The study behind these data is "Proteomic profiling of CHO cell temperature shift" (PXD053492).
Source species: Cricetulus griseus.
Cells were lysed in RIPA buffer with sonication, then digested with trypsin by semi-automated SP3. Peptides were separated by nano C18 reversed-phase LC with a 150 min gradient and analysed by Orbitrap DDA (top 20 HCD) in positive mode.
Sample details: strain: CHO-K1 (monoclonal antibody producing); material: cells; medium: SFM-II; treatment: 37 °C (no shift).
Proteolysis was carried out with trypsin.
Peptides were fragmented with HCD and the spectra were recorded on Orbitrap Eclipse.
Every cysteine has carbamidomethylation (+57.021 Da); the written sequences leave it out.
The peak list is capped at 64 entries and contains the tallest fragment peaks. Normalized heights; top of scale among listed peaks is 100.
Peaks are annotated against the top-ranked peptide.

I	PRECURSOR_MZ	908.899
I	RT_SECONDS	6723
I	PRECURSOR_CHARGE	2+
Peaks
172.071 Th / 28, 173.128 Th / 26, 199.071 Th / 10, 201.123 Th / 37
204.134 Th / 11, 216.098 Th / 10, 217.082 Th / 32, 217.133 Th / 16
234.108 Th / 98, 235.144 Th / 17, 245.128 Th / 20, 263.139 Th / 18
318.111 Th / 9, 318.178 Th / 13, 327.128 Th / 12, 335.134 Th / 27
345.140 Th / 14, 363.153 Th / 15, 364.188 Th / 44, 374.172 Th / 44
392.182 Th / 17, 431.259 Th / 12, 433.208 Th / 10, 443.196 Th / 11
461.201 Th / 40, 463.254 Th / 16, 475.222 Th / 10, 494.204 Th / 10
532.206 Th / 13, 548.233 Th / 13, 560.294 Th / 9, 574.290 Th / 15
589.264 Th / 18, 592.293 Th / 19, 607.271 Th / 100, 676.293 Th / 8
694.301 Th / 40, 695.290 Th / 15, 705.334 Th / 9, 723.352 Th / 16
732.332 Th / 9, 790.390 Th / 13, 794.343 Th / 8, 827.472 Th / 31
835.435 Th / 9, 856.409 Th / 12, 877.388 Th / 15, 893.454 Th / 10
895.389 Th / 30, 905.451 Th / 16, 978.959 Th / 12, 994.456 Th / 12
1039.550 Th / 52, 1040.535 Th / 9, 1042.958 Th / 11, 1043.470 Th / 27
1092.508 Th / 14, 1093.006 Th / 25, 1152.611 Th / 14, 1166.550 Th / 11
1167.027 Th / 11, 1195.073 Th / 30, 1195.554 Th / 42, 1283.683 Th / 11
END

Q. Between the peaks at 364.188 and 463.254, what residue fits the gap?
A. The two peaks differ by 99.066; this matches valine (V), residue mass 99.068.

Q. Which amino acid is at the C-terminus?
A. That is glutamine (Q).

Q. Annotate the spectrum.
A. 234.108 (y2), 363.153 (y3), 607.271 (y5), 694.301 (y6), 201.123 (b2), 364.188 (b3), 463.254 (b4), 592.293 (b5), 723.352 (b6), 895.389 (b8), 994.456 (b9), 216.098 (y2-H2O), 217.082 (y2-NH3), 345.140 (y3-H2O), 589.264 (y5-H2O), 676.293 (y6-H2O), 574.290 (b5-H2O), 705.334 (b6-H2O), 877.388 (b8-H2O), 173.128 (a2), 217.133 (int. PF-CO), 235.144 (int. VY-CO), 245.128 (int. PF), 263.139 (int. VY), 318.111 (int. EMG), 374.172 (int. PFE), 392.182 (int. YVE), 461.201 (int. ESPF)

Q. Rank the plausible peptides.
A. TVYVEMGDVESPFESQ [confident, 99%]

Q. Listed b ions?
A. b2, b3, b4, b5, b6, b8 and b9.

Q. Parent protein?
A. 4-trimethylaminobutyraldehyde dehydrogenase (Aldh9a1, A0A8C2N043), residues 506 to 521; number of other genes with the same peptide: 1.